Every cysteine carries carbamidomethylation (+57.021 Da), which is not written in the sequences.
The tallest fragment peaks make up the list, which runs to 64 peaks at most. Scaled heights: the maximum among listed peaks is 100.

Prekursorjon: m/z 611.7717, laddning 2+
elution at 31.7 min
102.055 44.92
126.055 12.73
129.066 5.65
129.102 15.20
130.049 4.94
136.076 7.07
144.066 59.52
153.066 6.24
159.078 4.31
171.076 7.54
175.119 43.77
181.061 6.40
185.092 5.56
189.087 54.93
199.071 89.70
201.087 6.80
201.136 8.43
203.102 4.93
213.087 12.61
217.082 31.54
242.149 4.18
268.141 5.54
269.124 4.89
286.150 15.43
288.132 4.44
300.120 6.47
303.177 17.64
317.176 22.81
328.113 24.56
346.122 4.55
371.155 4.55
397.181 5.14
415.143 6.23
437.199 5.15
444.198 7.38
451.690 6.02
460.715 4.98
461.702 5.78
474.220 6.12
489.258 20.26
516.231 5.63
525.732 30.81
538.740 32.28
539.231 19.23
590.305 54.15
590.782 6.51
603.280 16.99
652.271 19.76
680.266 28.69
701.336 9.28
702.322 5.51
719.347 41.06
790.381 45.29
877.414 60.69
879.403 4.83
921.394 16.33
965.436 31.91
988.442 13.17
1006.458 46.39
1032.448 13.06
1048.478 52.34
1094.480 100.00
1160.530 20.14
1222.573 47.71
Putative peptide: DTESAETWQR
Estimated confidence: confident
Close rivals: -
Mods: none | Theoretical neutral mass: 1221.5262 Da | Precursor mass error: +2.2 ppm | Explained intensity: 48% | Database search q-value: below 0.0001 | Order taken from the database: D1-T2
Peaks accounted for:
y1	175.119
y2	303.177
y3	489.258
y4	590.305
y5	719.347
y6	790.381
y7	877.414
y8	1006.458
b2	217.082
b3	346.122
y2-NH3	286.150
y5-H2O	701.336
y5-NH3	702.322
y8-H2O	988.442
b2-H2O	199.071
b3-H2O	328.113
b4-H2O	415.143
a2	189.087
internal SA	159.078
internal AE	201.087
internal TW	288.132
imm E	102.055

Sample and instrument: Sample details: material: cell pellet. The peptides come from proteins digested with trypsin. Instrument used: Q Exactive.